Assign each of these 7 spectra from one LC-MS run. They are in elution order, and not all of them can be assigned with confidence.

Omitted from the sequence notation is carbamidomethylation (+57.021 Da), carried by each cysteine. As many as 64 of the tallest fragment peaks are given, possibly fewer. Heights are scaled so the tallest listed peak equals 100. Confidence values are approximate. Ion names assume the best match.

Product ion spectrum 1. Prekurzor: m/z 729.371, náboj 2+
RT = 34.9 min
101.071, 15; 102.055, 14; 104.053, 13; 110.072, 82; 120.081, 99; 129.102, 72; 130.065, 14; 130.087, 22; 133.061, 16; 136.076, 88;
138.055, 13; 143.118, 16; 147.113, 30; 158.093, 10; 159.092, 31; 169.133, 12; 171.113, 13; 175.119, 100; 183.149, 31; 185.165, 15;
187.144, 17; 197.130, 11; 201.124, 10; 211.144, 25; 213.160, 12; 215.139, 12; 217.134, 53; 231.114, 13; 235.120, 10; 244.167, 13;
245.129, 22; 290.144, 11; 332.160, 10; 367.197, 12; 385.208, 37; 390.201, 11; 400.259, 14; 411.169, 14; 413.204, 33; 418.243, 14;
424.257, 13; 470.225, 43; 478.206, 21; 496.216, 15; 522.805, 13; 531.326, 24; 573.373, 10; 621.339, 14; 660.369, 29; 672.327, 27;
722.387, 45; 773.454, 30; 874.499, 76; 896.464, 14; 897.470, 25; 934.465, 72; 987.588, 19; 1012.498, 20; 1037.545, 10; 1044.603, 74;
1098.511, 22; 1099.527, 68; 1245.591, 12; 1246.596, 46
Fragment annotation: 175.12 -> y1; 573.37 -> y5; 896.46 -> y7; 1245.59 -> y10; 211.14 -> b2; 158.09 -> y1-NH3; 183.15 -> a2; 332.16 -> int PFS; 120.08 -> F immonium; 136.08 -> Y immonium; 897.47 -> y7 isotope; 1246.60 -> y10 isotope
Call: IPFSDCYTILAR picked at isotope +2
Estimated confidence: 75%
Precursor neutral mass: 1456.727 Da (M+2 peak)

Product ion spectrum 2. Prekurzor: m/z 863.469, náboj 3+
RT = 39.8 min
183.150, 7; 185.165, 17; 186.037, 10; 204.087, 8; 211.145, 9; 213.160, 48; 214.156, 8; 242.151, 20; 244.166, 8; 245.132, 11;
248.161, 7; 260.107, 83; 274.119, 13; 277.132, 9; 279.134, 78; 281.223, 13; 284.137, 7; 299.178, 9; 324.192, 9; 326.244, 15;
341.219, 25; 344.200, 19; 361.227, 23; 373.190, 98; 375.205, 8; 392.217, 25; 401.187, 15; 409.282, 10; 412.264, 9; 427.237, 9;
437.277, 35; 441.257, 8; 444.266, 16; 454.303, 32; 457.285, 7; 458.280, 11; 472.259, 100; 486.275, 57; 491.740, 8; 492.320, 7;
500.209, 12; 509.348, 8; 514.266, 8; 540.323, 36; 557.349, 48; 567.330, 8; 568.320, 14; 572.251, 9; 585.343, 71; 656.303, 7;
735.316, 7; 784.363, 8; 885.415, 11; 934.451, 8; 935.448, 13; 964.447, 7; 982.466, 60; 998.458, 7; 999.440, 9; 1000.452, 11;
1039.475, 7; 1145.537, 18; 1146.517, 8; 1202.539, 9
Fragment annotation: 885.42 -> b8; 982.47 -> b9; 964.45 -> b9-H2O
Call: PTLVCEGQPLRTEHVIVVMPRR picked at isotope +1
Estimated confidence: 50%
Precursor neutral mass: 2587.385 Da (M+1 peak)

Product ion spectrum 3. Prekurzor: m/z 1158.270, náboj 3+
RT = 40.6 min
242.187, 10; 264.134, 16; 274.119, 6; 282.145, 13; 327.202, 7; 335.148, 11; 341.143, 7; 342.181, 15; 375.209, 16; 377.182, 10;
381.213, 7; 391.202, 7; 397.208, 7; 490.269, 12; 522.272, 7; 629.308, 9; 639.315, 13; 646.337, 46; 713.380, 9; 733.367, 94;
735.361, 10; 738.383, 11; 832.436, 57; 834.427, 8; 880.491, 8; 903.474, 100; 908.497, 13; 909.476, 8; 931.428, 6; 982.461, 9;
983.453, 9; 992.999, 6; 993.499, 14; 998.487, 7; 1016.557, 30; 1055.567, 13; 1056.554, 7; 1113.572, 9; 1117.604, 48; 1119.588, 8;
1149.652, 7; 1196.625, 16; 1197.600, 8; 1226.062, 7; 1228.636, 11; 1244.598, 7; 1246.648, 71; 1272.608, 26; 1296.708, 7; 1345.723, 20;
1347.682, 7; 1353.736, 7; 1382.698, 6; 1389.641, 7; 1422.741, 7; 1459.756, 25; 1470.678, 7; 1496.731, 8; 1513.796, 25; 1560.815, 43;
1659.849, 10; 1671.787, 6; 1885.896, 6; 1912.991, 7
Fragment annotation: 335.15 -> y2; 646.34 -> y5; 733.37 -> y6; 832.44 -> y7; 903.47 -> y8; 1016.56 -> y9; 1117.60 -> y10; 1246.65 -> y11; 1345.72 -> y12; 1459.76 -> y13; 1560.82 -> y14; 1659.85 -> y15; 242.19 -> b2; 880.49 -> b8; 1149.65 -> b11; 1353.74 -> b13; 1513.80 -> b14; 1113.57 -> b21++; 1228.64 -> b23++; 629.31 -> y5-NH3; 1496.73 -> b14-NH3; 342.18 -> int PPF; 397.21 -> int PAEV; 639.32 -> int PPFPAE
Call: LKPPFPAEVGLFGCPTTVTNVETIAVSPTICR picked at isotope +1
Estimated confidence: 99%
Molecular formula: C156H251N39O46S2
Taxon: Trichuris suis
Precursor neutral mass: 3471.788 Da (M+1 peak)
Order not fixed by the main ion series: L1-K2, P3-E8, V9-L11, F12-G13, P15-T17, P28-I30, C31-R32

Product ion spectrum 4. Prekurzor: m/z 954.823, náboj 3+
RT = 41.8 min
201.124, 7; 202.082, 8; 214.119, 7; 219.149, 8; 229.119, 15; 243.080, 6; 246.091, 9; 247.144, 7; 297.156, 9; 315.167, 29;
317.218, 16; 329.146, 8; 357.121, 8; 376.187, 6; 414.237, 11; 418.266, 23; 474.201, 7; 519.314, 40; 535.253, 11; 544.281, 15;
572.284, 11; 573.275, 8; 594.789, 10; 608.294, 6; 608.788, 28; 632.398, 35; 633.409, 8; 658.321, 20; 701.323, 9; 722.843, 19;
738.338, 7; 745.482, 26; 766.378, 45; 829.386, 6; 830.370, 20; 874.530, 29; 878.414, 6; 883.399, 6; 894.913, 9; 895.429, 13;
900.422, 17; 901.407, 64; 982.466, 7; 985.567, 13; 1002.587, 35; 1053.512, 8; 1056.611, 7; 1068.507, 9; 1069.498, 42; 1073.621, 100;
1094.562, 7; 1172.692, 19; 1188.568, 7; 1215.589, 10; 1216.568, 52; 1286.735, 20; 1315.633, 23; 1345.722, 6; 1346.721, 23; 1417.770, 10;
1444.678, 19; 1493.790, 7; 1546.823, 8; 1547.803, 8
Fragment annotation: 317.22 -> y3; 418.27 -> y4; 519.31 -> y5; 632.40 -> y6; 745.48 -> y7; 874.53 -> y8; 1002.59 -> y9; 1073.62 -> y10; 1172.69 -> y11; 1286.74 -> y12; 1417.77 -> y13; 1546.82 -> y14; 572.28 -> b5; 701.32 -> b6; 830.37 -> b7; 901.41 -> b8; 1069.50 -> b10; 535.25 -> b10++; 1216.57 -> b11; 608.79 -> b11++; 1315.63 -> b12; 658.32 -> b12++; 1444.68 -> b13; 722.84 -> b13++; 894.91 -> b16++; 201.12 -> y4-NH3++; 985.57 -> y9-NH3; 883.40 -> b8-H2O; 1188.57 -> a11; 214.12 -> int NV; 219.15 -> int FV-CO; 229.12 -> int VE; 246.09 -> int MN; 247.14 -> int FV; 329.15 -> int AQE; 376.19 -> int FVE; 474.20 -> int VEMN; 544.28 -> int PAFVE
Call: YSAIHQ(+0.98)EAPAFVEMNVAQEILTTGIK picked at isotope +1
Estimated confidence: 90%
Molecular formula: C128H201N31O41S
Precursor neutral mass: 2861.447 Da (M+1 peak)
Order not fixed by the main ion series: Y1-H5, P9-A10, G24-K26

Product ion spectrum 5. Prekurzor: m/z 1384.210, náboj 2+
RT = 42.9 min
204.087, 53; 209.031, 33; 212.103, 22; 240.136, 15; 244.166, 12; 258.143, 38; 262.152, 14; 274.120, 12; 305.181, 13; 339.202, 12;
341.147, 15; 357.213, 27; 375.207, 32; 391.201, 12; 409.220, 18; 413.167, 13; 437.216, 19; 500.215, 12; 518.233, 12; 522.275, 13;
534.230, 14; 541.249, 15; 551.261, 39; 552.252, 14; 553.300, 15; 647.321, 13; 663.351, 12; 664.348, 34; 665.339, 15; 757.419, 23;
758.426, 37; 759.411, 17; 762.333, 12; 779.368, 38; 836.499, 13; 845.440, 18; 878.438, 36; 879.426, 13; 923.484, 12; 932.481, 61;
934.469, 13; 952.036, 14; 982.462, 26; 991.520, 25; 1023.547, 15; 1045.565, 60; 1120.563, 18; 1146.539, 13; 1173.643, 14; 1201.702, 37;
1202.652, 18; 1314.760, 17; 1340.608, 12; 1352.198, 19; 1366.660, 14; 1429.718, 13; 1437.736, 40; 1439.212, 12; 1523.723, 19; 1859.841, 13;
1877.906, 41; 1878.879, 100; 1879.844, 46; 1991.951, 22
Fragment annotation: 305.18 -> y3; 553.30 -> y5; 923.48 -> y8; 258.14 -> b3; 357.21 -> b4; 1120.56 -> y10-NH3; 1859.84 -> y17-NH3; 240.14 -> b3-H2O; 339.20 -> b4-H2O; 757.42 -> b8-H2O; 758.43 -> b8-H2O isotope
Call: SGLVLGTFLPEQGQEADVEQLTFASK picked at isotope +3
Estimated confidence: 25%
Next best: SGLVLGTFLPEQGQ(+0.98)EADVEQLTFASK picked at isotope +2 - 20%; SGLVLGTFLPEQGQEADVEQ(+0.98)LTFASK picked at isotope +2 - 15%
A deamidated peptide is hard to tell from a heavier isotope of the unmodified one.
Precursor neutral mass: 2766.405 Da (M+3 peak)

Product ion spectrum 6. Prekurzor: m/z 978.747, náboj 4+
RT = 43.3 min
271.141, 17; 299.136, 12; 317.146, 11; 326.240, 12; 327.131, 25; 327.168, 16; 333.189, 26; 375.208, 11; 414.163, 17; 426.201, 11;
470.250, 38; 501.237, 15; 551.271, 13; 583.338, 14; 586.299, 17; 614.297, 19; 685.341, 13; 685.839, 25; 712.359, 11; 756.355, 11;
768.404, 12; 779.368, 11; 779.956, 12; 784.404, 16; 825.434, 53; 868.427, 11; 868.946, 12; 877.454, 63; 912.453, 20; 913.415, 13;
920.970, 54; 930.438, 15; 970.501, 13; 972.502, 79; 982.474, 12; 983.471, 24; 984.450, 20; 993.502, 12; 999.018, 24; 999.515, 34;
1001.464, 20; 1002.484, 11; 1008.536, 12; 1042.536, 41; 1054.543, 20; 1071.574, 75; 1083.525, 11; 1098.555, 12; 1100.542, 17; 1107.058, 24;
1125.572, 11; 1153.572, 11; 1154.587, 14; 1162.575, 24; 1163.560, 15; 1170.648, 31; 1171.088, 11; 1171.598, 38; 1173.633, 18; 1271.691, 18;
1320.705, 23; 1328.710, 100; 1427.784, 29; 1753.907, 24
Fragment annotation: 333.19 -> y3; 470.25 -> y4; 583.34 -> y5; 768.40 -> y7; 825.43 -> y8; 972.50 -> y9; 1071.57 -> y10; 1170.65 -> y11; 1271.69 -> y12; 1328.71 -> y13; 1427.78 -> y14; 1753.91 -> y17; 877.45 -> y17++; 920.97 -> y18++; 970.50 -> y19++; 999.02 -> y20++; 1042.54 -> y21++; 1107.06 -> y22++; 1171.09 -> y23++; 317.15 -> b3; 1054.54 -> y10-NH3; 868.95 -> y17-NH3++; 912.45 -> y18-NH3++; 1098.56 -> y22-NH3++; 1162.58 -> y23-NH3++; 299.14 -> b3-H2O; 271.14 -> int AQA; 327.13 -> int PND; 327.17 -> int PTQ; 414.16 -> int SPND; 426.20 -> int PNDV; 999.52 -> y20++ isotope; 1171.60 -> y23++ isotope
Call: NTTPTQM(+15.99)GVAVAQAALQESGVSPNDVGTVVFGNAIHSAR picked at isotope +1
Estimated confidence: 90%
Molecular formula: C165H268N50O58S
Taxon: Trichuris suis
Precursor neutral mass: 3910.959 Da (M+1 peak)
Order not fixed by the main ion series: N1-T3, P4-L16, P23-D25, N33-A34, S37-R39

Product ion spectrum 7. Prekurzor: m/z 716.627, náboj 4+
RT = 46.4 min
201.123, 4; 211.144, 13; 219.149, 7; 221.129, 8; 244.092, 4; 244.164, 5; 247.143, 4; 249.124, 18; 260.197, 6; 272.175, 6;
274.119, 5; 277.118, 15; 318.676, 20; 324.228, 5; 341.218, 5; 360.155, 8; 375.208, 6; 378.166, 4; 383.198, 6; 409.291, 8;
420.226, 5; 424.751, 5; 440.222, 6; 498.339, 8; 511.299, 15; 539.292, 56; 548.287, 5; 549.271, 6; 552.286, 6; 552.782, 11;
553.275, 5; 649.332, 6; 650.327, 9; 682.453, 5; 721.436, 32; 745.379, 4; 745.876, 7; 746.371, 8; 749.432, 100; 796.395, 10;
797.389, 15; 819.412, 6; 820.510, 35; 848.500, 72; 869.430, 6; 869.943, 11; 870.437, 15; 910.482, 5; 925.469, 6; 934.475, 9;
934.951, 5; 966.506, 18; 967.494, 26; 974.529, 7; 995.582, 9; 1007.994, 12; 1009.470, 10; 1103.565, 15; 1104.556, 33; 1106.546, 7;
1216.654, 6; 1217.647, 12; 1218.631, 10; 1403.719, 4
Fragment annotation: 260.20 -> y2; 420.23 -> y3; 548.29 -> y5; 649.33 -> y6; 796.40 -> y7; 966.51 -> y9; 1103.57 -> y10; 552.29 -> y10++; 1216.65 -> y11; 745.38 -> y13++; 869.43 -> y15++; 383.20 -> b3; 440.22 -> b4; 539.29 -> b5; 318.68 -> b6++; 749.43 -> b7; 848.50 -> b8; 424.75 -> b8++; 995.58 -> b9; 1104.56 -> y19-H2O++; 511.30 -> a5; 721.44 -> a7; 211.14 -> int PL; 219.15 -> int VF-CO; 221.13 -> int TF-CO; 247.14 -> int VF; 249.12 -> int TF; 274.12 -> int SW; 277.12 -> int FE; 360.16 -> int FET-H2O; 378.17 -> int FET; 745.88 -> y13++ isotope; 746.37 -> y13++ 2nd isotope; 1217.65 -> y11 isotope
Call: RPEGVPLVFETFSWLHGIFTGACLK picked at isotope +2
Estimated confidence: 99%
Molecular formula: C135H201N33O34S
Taxon: Trichuris suis
Precursor neutral mass: 2862.479 Da (M+2 peak)
Order not fixed by the main ion series: R1-E3, T11-F12, S13-W14, G17-I18, G21-A22, L24-K25

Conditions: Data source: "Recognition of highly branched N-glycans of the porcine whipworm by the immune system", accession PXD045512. The sample derives from Trichuris suis. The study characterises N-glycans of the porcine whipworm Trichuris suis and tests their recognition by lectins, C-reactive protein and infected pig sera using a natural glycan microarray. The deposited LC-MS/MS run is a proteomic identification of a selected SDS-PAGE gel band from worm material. SDS-PAGE band excised, reduced, alkylated, in-gel trypsin digestion; nano-LC on Acclaim PepMap C18 (25 cm) with acetonitrile/formic acid gradient; Q Exactive HF Orbitrap, positive mode, top-10 HCD data-dependent acquisition. The protease here was trypsin.